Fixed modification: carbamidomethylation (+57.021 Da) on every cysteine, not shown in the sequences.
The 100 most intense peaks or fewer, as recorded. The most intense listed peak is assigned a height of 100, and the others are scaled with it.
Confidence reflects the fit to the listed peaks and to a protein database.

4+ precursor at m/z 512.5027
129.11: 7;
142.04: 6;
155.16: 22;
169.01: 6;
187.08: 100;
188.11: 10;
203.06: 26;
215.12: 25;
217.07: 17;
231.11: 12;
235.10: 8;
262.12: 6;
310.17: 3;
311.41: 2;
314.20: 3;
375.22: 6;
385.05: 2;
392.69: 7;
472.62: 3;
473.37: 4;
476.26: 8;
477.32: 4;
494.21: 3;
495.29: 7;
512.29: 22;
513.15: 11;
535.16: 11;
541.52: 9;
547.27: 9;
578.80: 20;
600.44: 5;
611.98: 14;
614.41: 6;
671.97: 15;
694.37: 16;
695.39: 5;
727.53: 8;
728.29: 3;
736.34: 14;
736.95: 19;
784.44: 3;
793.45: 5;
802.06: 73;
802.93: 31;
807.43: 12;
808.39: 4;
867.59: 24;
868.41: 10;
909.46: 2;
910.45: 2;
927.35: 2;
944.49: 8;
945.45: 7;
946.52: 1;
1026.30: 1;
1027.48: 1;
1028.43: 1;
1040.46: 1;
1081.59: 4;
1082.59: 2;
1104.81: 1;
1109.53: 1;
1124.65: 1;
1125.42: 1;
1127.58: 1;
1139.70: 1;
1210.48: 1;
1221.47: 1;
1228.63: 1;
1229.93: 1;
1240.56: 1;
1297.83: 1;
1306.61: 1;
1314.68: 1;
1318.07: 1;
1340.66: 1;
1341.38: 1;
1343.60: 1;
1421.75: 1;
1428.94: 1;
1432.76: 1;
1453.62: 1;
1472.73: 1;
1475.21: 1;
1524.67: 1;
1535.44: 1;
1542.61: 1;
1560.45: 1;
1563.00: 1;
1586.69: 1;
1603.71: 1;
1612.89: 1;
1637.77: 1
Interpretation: DVVMMENFHHIFATLSR, probability 99%
Calculated mass: 2045.9815 Da; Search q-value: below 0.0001; Organism: Mus musculus; Neutral mass: 2045.982 Da; Residues the ladder does not order: D1-V2, S16-R17
Fragment ions: {"262.12": "y2", "375.22": "y3", "476.26": "y4", "547.27": "y5", "694.37": "y6", "807.43": "y7", "944.49": "y8", "472.62": "y8^2", "1081.59": "y9", "541.52": "y9^2", "1228.63": "y10", "671.97": "y11^2", "736.34": "y12^2", "802.06": "y13^2", "535.16": "y13^3", "867.59": "y14^2", "578.80": "y14^3", "215.12": "b2", "314.20": "b3", "727.53": "y12-H2O^2", "187.08": "a2", "611.98": "b10-H2O^2 or y15^3", "695.39": "y6 M+1", "808.39": "y7 M+1", "1082.59": "y9 M+1"}

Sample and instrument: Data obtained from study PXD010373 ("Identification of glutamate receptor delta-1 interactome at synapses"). Source species: Mus musculus. Synaptic membranes from P15 brains; IP with anti-GluD1 or rabbit IgG cross-linked to protein G magnetic beads; on-bead trypsin/LysC digestion, C18 StageTip; nanoLC C18 50 cm, 100 min gradient; Orbitrap Fusion, HCD, ion trap MS/MS. Sample conditions: strain: Swiss; material: brain synaptic membrane fraction; time: postnatal day 15; extract: immunoprecipitation, on-bead tryptic digest. The peptides come from proteins digested with trypsin. Mass spectrometer Orbitrap Fusion Lumos, fragmentation HCD. Fragments were measured at unit resolution, so match them within 0.5 m/z.